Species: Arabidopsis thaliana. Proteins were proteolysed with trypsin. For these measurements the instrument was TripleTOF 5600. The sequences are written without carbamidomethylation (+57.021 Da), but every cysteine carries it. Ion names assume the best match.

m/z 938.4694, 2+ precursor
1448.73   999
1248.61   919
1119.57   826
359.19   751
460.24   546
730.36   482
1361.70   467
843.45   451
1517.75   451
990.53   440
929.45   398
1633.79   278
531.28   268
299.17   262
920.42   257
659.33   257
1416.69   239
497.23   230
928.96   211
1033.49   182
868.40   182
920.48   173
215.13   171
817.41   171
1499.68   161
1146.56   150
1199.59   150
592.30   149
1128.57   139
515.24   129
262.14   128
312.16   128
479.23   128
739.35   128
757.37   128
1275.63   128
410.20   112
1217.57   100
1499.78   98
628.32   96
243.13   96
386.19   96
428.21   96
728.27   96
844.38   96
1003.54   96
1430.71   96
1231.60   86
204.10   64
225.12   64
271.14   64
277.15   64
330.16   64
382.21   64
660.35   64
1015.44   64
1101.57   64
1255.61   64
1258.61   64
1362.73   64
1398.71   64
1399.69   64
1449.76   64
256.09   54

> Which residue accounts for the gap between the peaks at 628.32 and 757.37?
The observed gap, 129.05, agrees with the residue mass of glutamate (E), 129.04.

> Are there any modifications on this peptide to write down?
None to report.

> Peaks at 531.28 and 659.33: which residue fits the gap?
Peak-to-peak difference 128.05; matches glutamine (Q), residue mass 128.06.

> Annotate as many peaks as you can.
y2 +DK 262.14; y3 +P 359.19; y4 +T 460.24; y5 +A 531.28; y6 +Q 659.33; y7 +A 730.36; y8 +L 843.45; y9 +F 990.53; y10 +E 1119.57; y11 +E 1248.61; y12 +L 1361.70; y13 +S 1448.73; y15 +GQ 1633.79; y15++ 817.41; b2 +EI 243.13; b4 +GQ 428.21; b5 +S 515.24; b6 +L 628.32; b7 +E 757.37; b9 +EF 1033.49; b10 +L 1146.56; b13 +AQA 1416.69; b14 +T 1517.75; y10-H2O 1101.57; y11-NH3 1231.60; y13-H2O 1430.71; b2-H2O 225.12; b4-H2O 410.20; b5-H2O 497.23; b7-H2O 739.35; b8-H2O 868.40; b10-H2O 1128.57; b11-H2O 1199.59; b13-H2O 1398.71; b13-NH3 1399.69; precursor-H2O++ 929.45; internal AQA 271.14; internal IGQ 299.17; internal SLE 330.16

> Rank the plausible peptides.
* EIGQSLEEFLAQATPDK - 0.99

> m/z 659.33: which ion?
The ion y6 gives the peak at m/z 659.33; it corresponds to the last 6 residues (QATPDK), charge 1+.